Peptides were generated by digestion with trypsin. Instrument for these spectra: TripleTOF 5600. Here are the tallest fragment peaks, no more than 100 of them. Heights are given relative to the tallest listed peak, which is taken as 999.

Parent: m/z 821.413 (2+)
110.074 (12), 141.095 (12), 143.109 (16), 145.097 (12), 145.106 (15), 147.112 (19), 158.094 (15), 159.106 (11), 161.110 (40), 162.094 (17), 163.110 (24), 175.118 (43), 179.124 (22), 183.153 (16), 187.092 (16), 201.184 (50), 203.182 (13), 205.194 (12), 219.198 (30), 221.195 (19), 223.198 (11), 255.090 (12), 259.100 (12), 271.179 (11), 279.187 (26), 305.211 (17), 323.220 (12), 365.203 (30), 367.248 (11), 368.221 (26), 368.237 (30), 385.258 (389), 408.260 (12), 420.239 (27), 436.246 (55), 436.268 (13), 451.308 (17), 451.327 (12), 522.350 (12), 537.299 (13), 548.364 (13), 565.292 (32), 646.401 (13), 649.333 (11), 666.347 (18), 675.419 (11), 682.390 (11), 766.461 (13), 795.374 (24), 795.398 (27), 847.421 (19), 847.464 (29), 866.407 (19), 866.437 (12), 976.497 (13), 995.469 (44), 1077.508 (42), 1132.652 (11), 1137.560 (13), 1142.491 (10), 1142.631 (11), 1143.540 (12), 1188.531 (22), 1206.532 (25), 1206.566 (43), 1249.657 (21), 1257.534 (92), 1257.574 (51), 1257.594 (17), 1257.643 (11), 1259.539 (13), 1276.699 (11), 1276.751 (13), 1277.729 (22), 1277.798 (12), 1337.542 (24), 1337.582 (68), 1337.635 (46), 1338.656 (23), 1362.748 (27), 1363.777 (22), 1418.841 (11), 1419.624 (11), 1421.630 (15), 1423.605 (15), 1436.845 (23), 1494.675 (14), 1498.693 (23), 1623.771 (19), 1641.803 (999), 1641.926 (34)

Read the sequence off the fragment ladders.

Since the precursor at m/z 821.413 has charge 2+, its neutral mass is 1640.811 Da.

y-ion ladder, read starting at the C-terminus, from H2O plus a proton (19.018):
y1 175.118: +156.100 = R
y3 385.258: +210.140 = a gap, perhaps L/I + P
y 847.421: +462.163 = residues left unassigned
y 1077.508: +230.087 = a gap, perhaps E + T
y 1206.566: +129.058 = E
Spacing between the final y ion and MH+: 435.25 = M with the terminal +304.21

b ions, from the N-terminus, starting at a proton (1.007):
b1 436.246: +435.239 = M with the terminal +304.21
b2 565.292: +129.046 = E
b3 666.347: +101.055 = T
b4 795.398: +129.051 = E
b5 866.437: +71.039 = A
b6 995.469: +129.032 = E
b8 1257.574: +262.105 = a gap, perhaps D + F
End of the b ladder to MH+ - H2O: 366.23 = residues left unassigned

Together the steps give (+304.21)-METEAE<262.105><210.140>R, with each open stretch written as its mass.

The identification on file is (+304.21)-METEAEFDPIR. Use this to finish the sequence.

The gap of 262.105 is FD, calculated 262.095.
The gap of 210.140 is PI, calculated 210.137.
Calculated mass 1640.802 Da; observed 1640.811 Da.

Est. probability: 99%
Annotated peaks:
385.258,y3
436.246,b1
1257.574,b8
995.469,b6
175.118,y1
1206.566,y10
1077.508,y9
565.292,b2
795.398,b4
1188.531,y10-H2O
847.421,y7
666.347,b3
305.211,tag ion
158.094,y1-NH3
537.299,a2
408.260,a1
866.437,b5
367.248,y3-H2O
271.179,y2-NH3